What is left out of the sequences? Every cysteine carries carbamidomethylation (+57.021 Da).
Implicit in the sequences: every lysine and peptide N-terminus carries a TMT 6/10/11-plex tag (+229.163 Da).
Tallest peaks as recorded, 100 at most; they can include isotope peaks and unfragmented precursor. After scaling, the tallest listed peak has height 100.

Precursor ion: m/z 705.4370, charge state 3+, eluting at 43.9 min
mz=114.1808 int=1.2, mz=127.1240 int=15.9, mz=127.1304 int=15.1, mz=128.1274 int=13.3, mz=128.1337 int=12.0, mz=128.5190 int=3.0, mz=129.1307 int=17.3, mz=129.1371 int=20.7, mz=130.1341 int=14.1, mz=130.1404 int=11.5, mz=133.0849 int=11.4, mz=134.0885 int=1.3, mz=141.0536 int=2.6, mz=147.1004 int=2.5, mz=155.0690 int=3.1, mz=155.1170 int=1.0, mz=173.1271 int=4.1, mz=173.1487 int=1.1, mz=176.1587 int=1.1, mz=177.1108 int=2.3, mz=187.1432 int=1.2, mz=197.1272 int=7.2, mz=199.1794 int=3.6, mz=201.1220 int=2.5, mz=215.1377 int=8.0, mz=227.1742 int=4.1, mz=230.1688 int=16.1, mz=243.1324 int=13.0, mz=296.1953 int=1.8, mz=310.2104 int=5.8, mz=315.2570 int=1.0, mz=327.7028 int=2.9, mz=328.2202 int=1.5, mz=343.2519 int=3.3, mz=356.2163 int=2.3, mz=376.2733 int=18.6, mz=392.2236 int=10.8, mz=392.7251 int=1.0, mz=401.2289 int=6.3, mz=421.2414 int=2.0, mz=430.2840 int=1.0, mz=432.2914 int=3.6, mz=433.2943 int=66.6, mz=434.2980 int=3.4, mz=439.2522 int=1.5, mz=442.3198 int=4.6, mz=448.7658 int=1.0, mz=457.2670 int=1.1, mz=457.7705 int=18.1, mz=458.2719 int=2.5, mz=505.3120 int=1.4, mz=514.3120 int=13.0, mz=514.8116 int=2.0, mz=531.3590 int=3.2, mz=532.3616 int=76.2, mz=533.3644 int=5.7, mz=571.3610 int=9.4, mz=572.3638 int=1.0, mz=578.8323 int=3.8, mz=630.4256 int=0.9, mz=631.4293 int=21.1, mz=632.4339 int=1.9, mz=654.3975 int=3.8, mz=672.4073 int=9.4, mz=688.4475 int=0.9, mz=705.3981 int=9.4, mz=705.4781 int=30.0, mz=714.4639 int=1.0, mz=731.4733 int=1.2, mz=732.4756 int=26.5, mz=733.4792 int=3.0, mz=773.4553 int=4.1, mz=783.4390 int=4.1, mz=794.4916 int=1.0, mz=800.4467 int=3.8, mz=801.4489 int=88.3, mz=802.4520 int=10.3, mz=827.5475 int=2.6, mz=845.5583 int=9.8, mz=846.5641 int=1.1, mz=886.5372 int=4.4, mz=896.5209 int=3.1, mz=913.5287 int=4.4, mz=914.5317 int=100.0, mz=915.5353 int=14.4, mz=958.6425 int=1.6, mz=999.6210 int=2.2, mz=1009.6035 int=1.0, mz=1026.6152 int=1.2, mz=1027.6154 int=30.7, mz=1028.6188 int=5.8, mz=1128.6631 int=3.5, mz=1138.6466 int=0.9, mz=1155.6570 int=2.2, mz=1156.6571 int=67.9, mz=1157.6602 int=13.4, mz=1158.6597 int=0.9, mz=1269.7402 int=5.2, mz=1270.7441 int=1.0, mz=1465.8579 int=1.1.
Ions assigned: 376.2733 y1 +K, 433.2943 y2 +G, 532.3616 y3 +V, 631.4293 y4 +V, 732.4756 y5 +T, 845.5583 y6 +L, 958.6425 y7 +I, 343.2519 b1 +L, 442.3198 b2 +V, 571.3610 b3 +E, 672.4073 b4 +T, 801.4489 b5 +E, 914.5317 b6 +L, 1027.6154 b7 +L, 1156.6571 b8 +E, 1269.7402 b9 +I, 714.4639 y5-H2O, 827.5475 y6-H2O, 654.3975 b4-H2O, 783.4390 b5-H2O, 896.5209 b6-H2O, 1009.6035 b7-H2O, 1138.6466 b8-H2O, 1465.8579 b11-H2O, 315.2570 a1, 773.4553 a5, 886.5372 a6, 999.6210 a7, 1128.6631 a8, 173.1271 internal TV-CO, 187.1432 internal LT-CO, 197.1272 internal LT-H2O, 199.1794 internal LL-CO, 201.1220 internal TV, 215.1377 internal LT, 227.1742 internal LL, 243.1324 internal EL, 310.2104 internal ILT-H2O, 328.2202 internal ILT, 356.2163 internal ELL, 230.1688 whole tag, 127.1240 reporter ion, 127.1304 reporter ion, 128.1274 reporter ion, 128.1337 reporter ion, 129.1307 reporter ion, 129.1371 reporter ion, 130.1341 reporter ion, 130.1404 reporter ion, 434.2980 y2 isotope, 533.3644 y3 isotope, 572.3638 b3 isotope, 632.4339 y4 isotope, 733.4792 y5 isotope, 802.4520 b5 isotope, 846.5641 y6 isotope, 915.5353 b6 isotope, 1028.6188 b7 isotope, 1157.6602 b8 isotope, 1158.6597 b8 2nd isotope, 1270.7441 b9 isotope
ID: LVETELLEILTVVGK (0.99)
Mods: only the fixed ones | Molecular formula: C92[13C]8H174N18[15N]2O28 | Precursor mass error: -5.9 ppm | Intensity explained: 84% | Bond coverage: 14 of 14 | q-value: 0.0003 | Precursor neutral mass: 2113.289 Da | Residues the ladder does not order: none

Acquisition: Cleaved with trypsin. For these spectra the fragmentation method was HCD.